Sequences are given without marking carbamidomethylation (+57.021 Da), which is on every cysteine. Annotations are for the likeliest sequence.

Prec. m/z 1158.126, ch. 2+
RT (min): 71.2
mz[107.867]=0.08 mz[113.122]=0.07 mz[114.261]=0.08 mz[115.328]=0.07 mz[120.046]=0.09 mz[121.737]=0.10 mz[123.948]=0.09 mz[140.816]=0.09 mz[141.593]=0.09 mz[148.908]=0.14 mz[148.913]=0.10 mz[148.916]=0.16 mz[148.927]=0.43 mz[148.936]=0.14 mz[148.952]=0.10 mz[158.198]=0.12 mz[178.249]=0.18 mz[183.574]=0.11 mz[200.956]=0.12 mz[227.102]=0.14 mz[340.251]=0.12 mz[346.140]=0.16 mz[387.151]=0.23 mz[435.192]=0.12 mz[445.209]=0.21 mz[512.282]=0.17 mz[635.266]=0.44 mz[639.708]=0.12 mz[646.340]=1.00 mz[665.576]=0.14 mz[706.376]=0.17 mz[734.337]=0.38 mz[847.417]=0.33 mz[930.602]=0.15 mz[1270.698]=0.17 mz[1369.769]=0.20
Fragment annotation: y6+ (646.340) | y12+ (1270.698) | y13+ (1369.769) | b6+ (635.266) | b7+ (734.337) | b8+ (847.417) | b3-H2O+ (346.140) | b4-H2O+ (445.209) | internal PSSD (387.151)
Call: (+42.01)-YASVGDVIVVAVQNVIPSSDIK (tentative, 40%)

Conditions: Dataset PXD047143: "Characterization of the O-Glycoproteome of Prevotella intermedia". The sample under study is from Prevotella intermedia ATCC 25611 = DSM 20706. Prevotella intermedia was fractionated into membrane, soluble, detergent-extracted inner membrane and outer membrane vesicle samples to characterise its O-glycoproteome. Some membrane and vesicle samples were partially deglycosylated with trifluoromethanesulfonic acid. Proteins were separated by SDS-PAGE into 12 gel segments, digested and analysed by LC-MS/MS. Experimental condition: strain: ATCC 25611. enzyme=trypsin. Measured on Orbitrap Fusion Lumos.